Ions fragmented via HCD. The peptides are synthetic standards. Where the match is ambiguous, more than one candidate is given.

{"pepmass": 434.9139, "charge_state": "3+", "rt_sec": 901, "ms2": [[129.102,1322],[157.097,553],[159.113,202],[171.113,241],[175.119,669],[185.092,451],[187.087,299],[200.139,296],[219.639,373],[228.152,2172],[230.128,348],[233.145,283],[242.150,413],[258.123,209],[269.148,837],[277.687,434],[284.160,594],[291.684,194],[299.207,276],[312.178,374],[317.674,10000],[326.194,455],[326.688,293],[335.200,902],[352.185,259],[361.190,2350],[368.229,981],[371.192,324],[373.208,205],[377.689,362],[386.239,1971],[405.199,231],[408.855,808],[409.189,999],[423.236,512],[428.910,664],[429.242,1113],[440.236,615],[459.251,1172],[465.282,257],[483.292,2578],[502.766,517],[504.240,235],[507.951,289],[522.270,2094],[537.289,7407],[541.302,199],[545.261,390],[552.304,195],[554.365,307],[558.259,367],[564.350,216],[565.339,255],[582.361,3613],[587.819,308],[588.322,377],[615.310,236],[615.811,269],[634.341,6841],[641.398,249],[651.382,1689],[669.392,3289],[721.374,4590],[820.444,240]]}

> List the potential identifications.
KAVSPVSPPQHR, probability 99%

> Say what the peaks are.
ion	m/z
internal SP-CO	157.097
internal AV	171.113
y1+	175.119
internal SP	185.092
b2+	200.139
b5-H2O++	233.145
b5++	242.150
y4++	269.148
internal VSP	284.160
b6++	291.684
b3+	299.207
y2+	312.178
y5++	317.674
b7-H2O++	326.194
b7-NH3++	326.688
b7++	335.200
y6-H2O++	352.185
y6++	361.190
b4-H2O+	368.229
internal SPVS	371.192
b4+	386.239
prec-H2O+++	428.910
prec-NH3+++	429.242
y3+	440.236
y8++	459.251
b5-H2O+	465.282
b5+	483.292
y9++	502.766
y4+	537.289
y10++	552.304
a6+	554.365
b6-H2O+	564.350
b6-NH3+	565.339
b6+	582.361
y11++	587.819
y11++ isotope	588.322
y5+	634.341
a7+	641.398
b7-H2O+	651.382
b7+	669.392
y6+	721.374
y7+	820.444

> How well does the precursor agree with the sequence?
Calculated m/z: 434.9141; error: -0.4 ppm.